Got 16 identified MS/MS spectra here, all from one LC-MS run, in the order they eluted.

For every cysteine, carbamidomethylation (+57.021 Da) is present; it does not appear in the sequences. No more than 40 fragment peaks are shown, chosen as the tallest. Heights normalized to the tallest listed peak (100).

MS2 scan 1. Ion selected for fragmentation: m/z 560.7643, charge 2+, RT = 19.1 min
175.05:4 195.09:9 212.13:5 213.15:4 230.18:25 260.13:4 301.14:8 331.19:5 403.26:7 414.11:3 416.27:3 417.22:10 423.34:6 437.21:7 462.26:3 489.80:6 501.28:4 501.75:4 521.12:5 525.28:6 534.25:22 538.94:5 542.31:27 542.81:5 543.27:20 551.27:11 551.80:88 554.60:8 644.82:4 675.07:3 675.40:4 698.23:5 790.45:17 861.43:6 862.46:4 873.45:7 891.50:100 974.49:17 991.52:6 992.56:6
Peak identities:
m/z 212.13: b2-H2O
m/z 230.18: b2
m/z 260.13: y2
m/z 331.19: b3
m/z 423.34: y3
m/z 542.31: y4-H2O
m/z 551.80: p-H2O^2+
m/z 675.40: y5
m/z 698.23: b6
m/z 790.45: y6
m/z 861.43: b7
m/z 862.46: b7 iso1
m/z 873.45: y7-H2O
m/z 891.50: y7
m/z 974.49: b8
Likeliest peptide: TQTDDHYLK, secure
Calculated mass: 1119.5197 Da | Bonds covered: 6 of 8

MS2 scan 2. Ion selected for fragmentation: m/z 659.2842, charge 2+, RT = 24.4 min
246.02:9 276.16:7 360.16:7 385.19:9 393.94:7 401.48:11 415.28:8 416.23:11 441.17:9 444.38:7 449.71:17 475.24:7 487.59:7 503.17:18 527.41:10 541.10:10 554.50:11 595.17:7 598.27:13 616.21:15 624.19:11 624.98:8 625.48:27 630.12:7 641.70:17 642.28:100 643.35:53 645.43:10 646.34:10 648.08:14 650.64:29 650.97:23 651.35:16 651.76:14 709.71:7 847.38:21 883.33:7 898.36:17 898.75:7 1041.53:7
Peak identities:
m/z 246.02: y2
m/z 360.16: y4
m/z 416.23: y9^2+
m/z 475.24: y5
m/z 645.43: y7
Likeliest peptide: EGEGGGGEGLDGGAR, probable
Calculated mass: 1316.5593 Da | Bonds covered: 5 of 14

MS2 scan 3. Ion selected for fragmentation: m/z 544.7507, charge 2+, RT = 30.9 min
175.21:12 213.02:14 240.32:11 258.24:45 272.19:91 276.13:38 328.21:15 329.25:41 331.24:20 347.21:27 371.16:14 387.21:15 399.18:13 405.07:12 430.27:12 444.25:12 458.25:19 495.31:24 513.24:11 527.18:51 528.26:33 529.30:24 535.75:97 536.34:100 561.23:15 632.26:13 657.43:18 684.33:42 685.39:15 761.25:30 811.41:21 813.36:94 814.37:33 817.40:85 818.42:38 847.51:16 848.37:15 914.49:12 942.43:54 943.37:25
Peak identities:
m/z 272.19: b2
m/z 276.13: y2
m/z 387.21: y3-H2O
m/z 535.75: p-H2O^2+
m/z 684.33: b5
m/z 685.39: b5 iso1
m/z 813.36: b6
m/z 814.37: b6 iso1
m/z 817.40: y6
m/z 818.42: y6 iso1
m/z 914.49: y7-H2O or a7
m/z 942.43: b7
m/z 943.37: b7 iso1
Likeliest peptide: RDPWEEEK, secure
Calculated mass: 1087.4934 Da | Bonds covered: 4 of 7

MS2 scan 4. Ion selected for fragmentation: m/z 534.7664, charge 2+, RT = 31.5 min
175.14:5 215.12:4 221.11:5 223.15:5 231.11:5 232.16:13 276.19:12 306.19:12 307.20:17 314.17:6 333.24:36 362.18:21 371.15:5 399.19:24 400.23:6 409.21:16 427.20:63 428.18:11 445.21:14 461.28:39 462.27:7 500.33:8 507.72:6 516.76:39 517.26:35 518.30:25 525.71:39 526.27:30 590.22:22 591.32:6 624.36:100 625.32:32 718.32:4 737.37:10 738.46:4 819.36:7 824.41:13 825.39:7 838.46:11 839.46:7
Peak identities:
m/z 175.14: y1
m/z 215.12: y2-NH3
m/z 231.11: b2
m/z 232.16: y2
m/z 314.17: b3-H2O
m/z 333.24: y3
m/z 427.20: b4-H2O
m/z 428.18: b4-H2O iso1
m/z 445.21: b4
m/z 461.28: y4
m/z 462.27: y4 iso1
m/z 525.71: p-H2O^2+
m/z 590.22: b5-H2O
m/z 624.36: y5
m/z 625.32: y5 iso1
m/z 718.32: b6-H2O
m/z 737.37: y6
m/z 738.46: y6 iso1
m/z 819.36: b7-H2O
m/z 838.46: y7
m/z 839.46: y7 iso1
Likeliest peptide: ETTIYQTGR, secure
Calculated mass: 1067.5247 Da | Bonds covered: 7 of 8

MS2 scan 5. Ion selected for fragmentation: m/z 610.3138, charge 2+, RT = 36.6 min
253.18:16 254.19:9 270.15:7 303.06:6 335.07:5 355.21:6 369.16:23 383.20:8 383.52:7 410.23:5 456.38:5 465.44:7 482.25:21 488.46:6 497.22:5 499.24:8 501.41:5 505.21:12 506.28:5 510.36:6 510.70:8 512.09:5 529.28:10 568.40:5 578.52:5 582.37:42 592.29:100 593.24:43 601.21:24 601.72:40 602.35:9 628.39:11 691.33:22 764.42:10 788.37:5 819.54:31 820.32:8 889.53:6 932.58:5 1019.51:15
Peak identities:
m/z 270.15: b3-H2O
m/z 303.06: y3
m/z 383.20: b4-H2O
m/z 410.23: y8^2+
m/z 505.21: y5
m/z 510.70: y10^2+
m/z 529.28: b5
m/z 592.29: y6
m/z 593.24: y6 iso1
m/z 601.72: p-H2O^2+
m/z 628.39: b6
m/z 691.33: y7
m/z 819.54: y8
m/z 889.53: a9
m/z 932.58: y9
m/z 1019.51: y10
Likeliest peptide: VTSIQVSSDGAR, secure
Calculated mass: 1218.6204 Da | Bonds covered: 7 of 11

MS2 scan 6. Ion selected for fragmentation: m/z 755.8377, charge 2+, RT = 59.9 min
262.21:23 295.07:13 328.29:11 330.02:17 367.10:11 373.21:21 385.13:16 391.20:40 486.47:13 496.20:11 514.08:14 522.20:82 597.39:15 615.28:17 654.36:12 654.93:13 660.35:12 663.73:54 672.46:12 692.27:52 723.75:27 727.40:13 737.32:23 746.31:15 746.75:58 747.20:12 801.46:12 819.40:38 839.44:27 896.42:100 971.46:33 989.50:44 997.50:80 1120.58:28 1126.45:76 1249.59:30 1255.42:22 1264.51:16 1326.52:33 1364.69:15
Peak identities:
m/z 262.21: y2
m/z 367.10: b4-H2O
m/z 373.21: y3-H2O
m/z 385.13: b4
m/z 391.20: y3
m/z 496.20: b5-H2O
m/z 522.20: y4
m/z 597.39: b6-H2O
m/z 615.28: b6
m/z 654.36: b7-H2O
m/z 654.93: y12-H2O^2+
m/z 663.73: y12^2+
m/z 672.46: b7
m/z 692.27: y6
m/z 746.75: p-H2O^2+
m/z 801.46: b8-H2O
m/z 819.40: b8
m/z 839.44: y7
m/z 896.42: y8
m/z 971.46: b10-H2O
m/z 989.50: b10
m/z 997.50: y9
m/z 1120.58: b11
m/z 1126.45: y10
m/z 1249.59: b12
m/z 1255.42: y11
m/z 1326.52: y12
m/z 1364.69: b13
Likeliest peptide: LAAEETGM(ox)GLMEDK, secure
Calculated mass: 1509.6691 Da | Bonds covered: 11 of 13

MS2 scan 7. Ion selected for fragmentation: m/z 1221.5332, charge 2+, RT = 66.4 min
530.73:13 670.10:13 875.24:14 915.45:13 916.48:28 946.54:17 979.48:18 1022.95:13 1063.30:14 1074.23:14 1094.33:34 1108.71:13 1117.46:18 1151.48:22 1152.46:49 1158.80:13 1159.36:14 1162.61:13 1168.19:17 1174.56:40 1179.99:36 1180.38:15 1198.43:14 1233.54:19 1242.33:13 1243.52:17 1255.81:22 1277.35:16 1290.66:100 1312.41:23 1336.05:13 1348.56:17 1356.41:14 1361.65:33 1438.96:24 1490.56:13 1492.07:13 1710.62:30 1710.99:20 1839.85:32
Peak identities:
m/z 979.48: y10
m/z 1063.30: b10-H2O
m/z 1094.33: y11
m/z 1152.46: b11
m/z 1290.66: y13
m/z 1348.56: b13
m/z 1361.65: y14
m/z 1490.56: y15
m/z 1839.85: y18
Likeliest peptide: GTCVNAEGYEAPVDAAQADTSSTK, probable
Calculated mass: 2441.0653 Da | Bonds covered: 6 of 23

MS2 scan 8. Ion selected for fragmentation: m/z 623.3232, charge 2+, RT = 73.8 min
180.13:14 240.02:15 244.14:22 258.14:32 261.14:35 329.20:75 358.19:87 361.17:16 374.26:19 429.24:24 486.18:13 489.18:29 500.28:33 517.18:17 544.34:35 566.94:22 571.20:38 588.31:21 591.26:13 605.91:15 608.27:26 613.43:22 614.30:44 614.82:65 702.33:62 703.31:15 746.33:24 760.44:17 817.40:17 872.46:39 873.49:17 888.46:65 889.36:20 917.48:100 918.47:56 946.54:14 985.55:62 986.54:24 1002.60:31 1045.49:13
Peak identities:
m/z 244.14: y2
m/z 358.19: y3
m/z 429.24: y4
m/z 486.18: b5
m/z 500.28: y5
m/z 588.31: y11^2+
m/z 613.43: y6
m/z 614.30: p-H2O^2+
m/z 746.33: b7
m/z 760.44: y7
m/z 817.40: b8
m/z 888.46: b9
m/z 889.36: b9 iso1
m/z 946.54: y9
m/z 1002.60: b10
m/z 1045.49: y10
Likeliest peptide: AEVDAFLAANPK, secure
Calculated mass: 1244.6401 Da | Bonds covered: 9 of 11

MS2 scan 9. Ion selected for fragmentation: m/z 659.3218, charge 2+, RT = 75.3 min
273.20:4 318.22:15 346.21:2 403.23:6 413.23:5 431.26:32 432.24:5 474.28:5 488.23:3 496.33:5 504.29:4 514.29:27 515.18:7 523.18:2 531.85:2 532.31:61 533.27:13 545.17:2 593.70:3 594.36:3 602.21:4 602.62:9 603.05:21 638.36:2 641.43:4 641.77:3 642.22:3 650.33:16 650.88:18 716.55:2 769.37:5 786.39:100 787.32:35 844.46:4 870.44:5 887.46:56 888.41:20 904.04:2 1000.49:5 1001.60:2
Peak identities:
m/z 318.22: b3
m/z 403.23: a4
m/z 413.23: b4-H2O
m/z 431.26: b4
m/z 432.24: b4 iso1
m/z 474.28: y4
m/z 504.29: a5
m/z 514.29: b5-H2O
m/z 515.18: b5-H2O iso1
m/z 532.31: b5
m/z 533.27: b5 iso1
m/z 602.21: y5
m/z 650.33: p-H2O^2+
m/z 769.37: y7-NH3
m/z 786.39: y7
m/z 787.32: y7 iso1
m/z 844.46: b8
m/z 870.44: y8-NH3
m/z 887.46: y8
m/z 888.41: y8 iso1
m/z 1000.49: y9
m/z 1001.60: y9 iso1
Likeliest peptide: SVMLTPSQNNNI, probable
Calculated mass: 1316.6395 Da | Bonds covered: 5 of 11

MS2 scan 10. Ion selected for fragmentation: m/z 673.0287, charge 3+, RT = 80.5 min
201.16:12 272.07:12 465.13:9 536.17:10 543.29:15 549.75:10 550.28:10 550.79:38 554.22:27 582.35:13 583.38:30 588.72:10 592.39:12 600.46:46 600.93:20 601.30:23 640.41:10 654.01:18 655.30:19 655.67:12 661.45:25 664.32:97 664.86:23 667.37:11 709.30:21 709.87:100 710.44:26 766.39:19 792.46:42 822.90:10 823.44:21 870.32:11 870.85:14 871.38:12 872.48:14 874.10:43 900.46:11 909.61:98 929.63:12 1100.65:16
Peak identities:
m/z 201.16: b2
m/z 272.07: b3
m/z 582.35: b6-H2O
m/z 583.38: b6-NH3
m/z 600.46: b6
m/z 667.37: p-H2O^3+
m/z 709.87: y13^2+
m/z 766.39: y14^2+
m/z 823.44: y15^2+
m/z 870.32: y8
Likeliest peptide: SLATNIPDHPTAIQVNGLR, probable
Calculated mass: 2016.0752 Da | Bonds covered: 6 of 18

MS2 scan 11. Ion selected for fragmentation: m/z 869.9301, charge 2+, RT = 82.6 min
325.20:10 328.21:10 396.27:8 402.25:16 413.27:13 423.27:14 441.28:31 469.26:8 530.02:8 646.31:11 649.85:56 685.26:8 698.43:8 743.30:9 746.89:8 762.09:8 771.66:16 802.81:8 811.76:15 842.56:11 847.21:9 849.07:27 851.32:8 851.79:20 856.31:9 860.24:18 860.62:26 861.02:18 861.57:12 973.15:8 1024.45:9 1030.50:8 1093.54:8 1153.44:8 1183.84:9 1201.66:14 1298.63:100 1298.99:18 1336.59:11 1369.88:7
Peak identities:
m/z 413.27: a6
m/z 423.27: b6-H2O
m/z 441.28: b6
m/z 646.31: y7
m/z 649.85: y13^2+
m/z 685.26: y14^2+
m/z 743.30: y8-H2O
m/z 860.24: y9
m/z 1093.54: b12
m/z 1201.66: y12
m/z 1298.63: y13
m/z 1369.88: y14
Likeliest peptide: GGLAAAPPLMVDGPAGCGK, probable
Calculated mass: 1737.8542 Da | Bonds covered: 5 of 18

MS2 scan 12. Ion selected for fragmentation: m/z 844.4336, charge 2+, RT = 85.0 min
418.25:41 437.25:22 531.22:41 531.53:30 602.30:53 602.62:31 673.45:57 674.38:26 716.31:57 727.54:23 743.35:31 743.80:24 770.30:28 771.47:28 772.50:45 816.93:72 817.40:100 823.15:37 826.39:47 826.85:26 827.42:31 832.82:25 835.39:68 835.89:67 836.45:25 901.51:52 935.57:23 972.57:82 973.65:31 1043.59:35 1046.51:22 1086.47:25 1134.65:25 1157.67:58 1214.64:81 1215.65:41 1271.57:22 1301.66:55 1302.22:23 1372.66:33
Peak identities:
m/z 418.25: y4
m/z 531.53: y5
m/z 602.30: y6
m/z 673.45: y7
m/z 674.38: y7 iso1
m/z 716.31: b8
m/z 743.35: y16^2+
m/z 770.30: b9-NH3
m/z 772.50: y8
m/z 835.39: p-H2O^2+
m/z 901.51: y9
m/z 972.57: y10
m/z 973.65: y10 iso1
m/z 1043.59: y11
m/z 1086.47: b12
m/z 1157.67: y12
m/z 1214.64: y13
m/z 1215.65: y13 iso1
m/z 1301.66: y14
m/z 1372.66: y15
Likeliest peptide: AMIASGNAAEVAALEAAK, secure
Calculated mass: 1686.8611 Da | Bonds covered: 13 of 17

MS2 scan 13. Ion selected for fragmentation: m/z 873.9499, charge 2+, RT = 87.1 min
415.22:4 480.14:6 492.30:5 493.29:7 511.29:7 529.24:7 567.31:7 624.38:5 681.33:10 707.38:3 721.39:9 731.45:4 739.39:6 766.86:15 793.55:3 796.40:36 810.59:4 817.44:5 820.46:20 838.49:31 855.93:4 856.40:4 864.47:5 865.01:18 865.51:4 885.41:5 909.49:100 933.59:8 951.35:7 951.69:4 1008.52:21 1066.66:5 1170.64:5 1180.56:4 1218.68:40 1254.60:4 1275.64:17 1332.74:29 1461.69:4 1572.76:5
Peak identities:
m/z 415.22: b4
m/z 480.14: y4
m/z 511.29: b6-H2O
m/z 529.24: b6
m/z 567.31: y5
m/z 681.33: y6
m/z 721.39: b8-H2O
m/z 731.45: y14^2+
m/z 739.39: b8
m/z 766.86: y15^2+
m/z 796.40: y7
m/z 817.44: y16^2+
m/z 820.46: b9-H2O
m/z 838.49: b9
m/z 865.01: p-H2O^2+
m/z 909.49: y8
m/z 933.59: b10-H2O
m/z 951.69: b10
m/z 1008.52: y9
m/z 1066.66: b11
m/z 1180.56: b12
m/z 1218.68: y11
m/z 1275.64: y12
m/z 1332.74: y13
m/z 1461.69: y14
m/z 1572.76: b16
Likeliest peptide: LTAEGGPLVIDNSSAFR, secure
Calculated mass: 1745.8948 Da | Bonds covered: 13 of 16

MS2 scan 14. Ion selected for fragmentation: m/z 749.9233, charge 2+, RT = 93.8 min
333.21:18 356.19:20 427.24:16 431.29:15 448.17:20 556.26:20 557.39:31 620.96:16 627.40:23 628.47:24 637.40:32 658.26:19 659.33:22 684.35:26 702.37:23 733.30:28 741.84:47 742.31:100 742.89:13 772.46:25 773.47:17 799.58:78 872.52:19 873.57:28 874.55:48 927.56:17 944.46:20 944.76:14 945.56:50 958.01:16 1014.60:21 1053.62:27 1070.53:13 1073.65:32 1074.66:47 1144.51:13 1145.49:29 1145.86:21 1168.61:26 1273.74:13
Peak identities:
m/z 356.19: b3
m/z 427.24: b4
m/z 556.26: b5
m/z 627.40: b6
m/z 658.26: y6
m/z 741.84: p-NH3^2+
m/z 872.52: y8
Likeliest peptide: LNQAEATIDLGLIK, probable
Calculated mass: 1497.8403 Da | Bonds covered: 5 of 13

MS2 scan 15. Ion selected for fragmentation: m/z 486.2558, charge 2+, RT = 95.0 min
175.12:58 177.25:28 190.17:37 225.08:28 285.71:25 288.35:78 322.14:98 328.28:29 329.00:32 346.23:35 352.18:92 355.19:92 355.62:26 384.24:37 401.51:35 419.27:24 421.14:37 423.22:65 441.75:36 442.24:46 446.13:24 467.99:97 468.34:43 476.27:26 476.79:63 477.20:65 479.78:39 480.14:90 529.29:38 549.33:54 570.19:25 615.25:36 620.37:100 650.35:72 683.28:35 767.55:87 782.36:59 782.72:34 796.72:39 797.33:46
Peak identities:
m/z 175.12: y1
m/z 177.25: a2
m/z 322.14: y2
m/z 352.18: b3
m/z 384.24: y6^2+
m/z 421.14: y3
m/z 423.22: b4
m/z 477.20: p-H2O^2+
m/z 549.33: y4
m/z 620.37: y5
m/z 650.35: b6
m/z 767.55: y6
m/z 797.33: b7
Likeliest peptide: GFFAQVFR, secure
Calculated mass: 970.5025 Da | Bonds covered: 6 of 7

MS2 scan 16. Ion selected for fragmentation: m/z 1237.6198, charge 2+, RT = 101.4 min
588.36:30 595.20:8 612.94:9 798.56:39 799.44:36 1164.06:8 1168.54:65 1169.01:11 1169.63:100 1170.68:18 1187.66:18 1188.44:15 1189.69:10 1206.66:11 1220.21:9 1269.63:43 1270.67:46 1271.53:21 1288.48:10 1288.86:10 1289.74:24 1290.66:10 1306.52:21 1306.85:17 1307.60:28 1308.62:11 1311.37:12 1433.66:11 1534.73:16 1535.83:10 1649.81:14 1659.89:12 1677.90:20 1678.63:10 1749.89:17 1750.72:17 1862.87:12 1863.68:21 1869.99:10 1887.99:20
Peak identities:
m/z 588.36: y5
m/z 595.20: b6-NH3
m/z 798.56: y7
m/z 1168.54: y11
m/z 1187.66: b11-H2O
m/z 1269.63: y12
m/z 1289.74: b12-NH3
m/z 1290.66: b12-NH3 iso1
m/z 1306.52: b12
m/z 1659.89: b16-NH3
m/z 1749.89: y16
m/z 1750.72: y16 iso1
m/z 1862.87: y17
m/z 1869.99: b18-NH3
Likeliest peptide: GDNILVLTDTYTPSGEPLPTNTR, probable
Calculated mass: 2473.2336 Da | Bonds covered: 6 of 22

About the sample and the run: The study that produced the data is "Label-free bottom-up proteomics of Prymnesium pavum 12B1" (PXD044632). Sample: Prymnesium parvum. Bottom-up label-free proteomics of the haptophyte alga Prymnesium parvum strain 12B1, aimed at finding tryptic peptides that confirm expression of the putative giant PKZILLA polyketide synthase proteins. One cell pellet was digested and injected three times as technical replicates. The sample: strain: 12B1; material: lyophilized cell pellet; extract: tryptic peptides (urea/SDS lysate). enzyme=trypsin. Spectra from Orbitrap Fusion, fragmentation method CID. Fragments were measured at unit resolution, so match them within 0.5 m/z.